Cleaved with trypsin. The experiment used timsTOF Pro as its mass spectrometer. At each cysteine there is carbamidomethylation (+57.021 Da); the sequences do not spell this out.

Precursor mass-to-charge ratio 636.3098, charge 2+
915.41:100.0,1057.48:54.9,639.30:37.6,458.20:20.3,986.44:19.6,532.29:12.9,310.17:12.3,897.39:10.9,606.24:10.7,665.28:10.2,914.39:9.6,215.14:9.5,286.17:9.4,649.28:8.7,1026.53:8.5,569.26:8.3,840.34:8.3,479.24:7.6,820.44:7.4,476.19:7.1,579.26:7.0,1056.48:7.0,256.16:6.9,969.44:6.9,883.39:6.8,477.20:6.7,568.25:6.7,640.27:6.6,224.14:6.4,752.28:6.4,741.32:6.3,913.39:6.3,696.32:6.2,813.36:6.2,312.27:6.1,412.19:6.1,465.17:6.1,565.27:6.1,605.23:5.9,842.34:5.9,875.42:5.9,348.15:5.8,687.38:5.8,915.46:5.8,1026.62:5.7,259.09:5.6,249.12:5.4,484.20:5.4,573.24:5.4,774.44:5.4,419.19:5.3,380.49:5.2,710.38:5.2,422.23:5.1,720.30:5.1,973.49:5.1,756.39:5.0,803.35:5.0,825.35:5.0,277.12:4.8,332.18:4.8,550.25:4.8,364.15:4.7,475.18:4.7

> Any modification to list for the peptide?
No modifications to list.

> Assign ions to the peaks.
310.17  y2
568.25  y4
639.30  y5
986.44  y8
1057.48  y9
215.14  b2
286.17  b3
550.25  y4-H2O
348.15  int SPY
364.15  int YAE
419.19  int ASPY

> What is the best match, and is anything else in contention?
TLASPYAEEYK (high, 99%)

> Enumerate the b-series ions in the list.
b2 and b3.

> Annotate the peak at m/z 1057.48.
m/z 1057.48 = y9; the last 9 residues (ASPYAEEYK), charge 1+.

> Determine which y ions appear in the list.
y2, y4, y5, y8 and y9.